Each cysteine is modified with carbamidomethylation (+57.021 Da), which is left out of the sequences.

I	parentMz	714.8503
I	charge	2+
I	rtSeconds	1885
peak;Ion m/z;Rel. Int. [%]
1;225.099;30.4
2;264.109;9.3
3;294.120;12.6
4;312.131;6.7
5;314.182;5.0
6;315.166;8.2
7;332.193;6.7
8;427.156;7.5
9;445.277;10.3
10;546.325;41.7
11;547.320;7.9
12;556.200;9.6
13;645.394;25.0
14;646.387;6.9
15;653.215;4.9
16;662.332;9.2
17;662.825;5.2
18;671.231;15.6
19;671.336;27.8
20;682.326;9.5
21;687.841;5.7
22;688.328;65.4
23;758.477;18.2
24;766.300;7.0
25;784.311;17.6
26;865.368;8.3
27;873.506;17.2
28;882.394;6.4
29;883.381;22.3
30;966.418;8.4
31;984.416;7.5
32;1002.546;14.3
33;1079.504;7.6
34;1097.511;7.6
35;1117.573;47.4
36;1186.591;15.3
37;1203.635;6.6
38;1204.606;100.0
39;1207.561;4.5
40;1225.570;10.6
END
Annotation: 332.193 = y3; 445.277 = y4; 546.325 = y5; 645.394 = y6; 758.477 = y7; 873.506 = y8; 1002.546 = y9; 1117.573 = y10; 1204.606 = y11; 671.336 = y12 2+; 225.099 = b2; 312.131 = b3; 427.156 = b4; 556.200 = b5; 671.231 = b6; 784.311 = b7; 883.381 = b8; 1097.511 = b10; 1225.570 = b11; 314.182 = y3-H2O; 315.166 = y3-NH3; 1186.591 = y11-H2O; 662.332 = y12-H2O 2+; 662.825 = y12-NH3 2+; 294.120 = b3-H2O; 653.215 = b6-H2O; 766.300 = b7-H2O; 865.368 = b8-H2O; 966.418 = b9-H2O; 1079.504 = b10-H2O; 1207.561 = b11-H2O
ID: SHSDEN(+0.98)IVTLQGK (prob. 0.99)
Mods: deamidation on N6 | Calculated mass: 1427.6892 Da | Mass error: -2.2 ppm | Explained intensity: 81% | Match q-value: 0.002 | Protein: Serine-repeat antigen protein 6 (SERA6, Q9TY96) | Position in protein: 456-468

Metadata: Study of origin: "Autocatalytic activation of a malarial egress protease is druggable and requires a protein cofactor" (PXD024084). Organism(s): Plasmodium falciparum 3D7. Experimental condition: material: schizonts (in human erythrocytes); extract: anti-HA immunoprecipitate, SDS-PAGE gel band; fraction: gel band A. Digestion: trypsin. Note that the data were acquired on Orbitrap Fusion Lumos with CID fragmentation.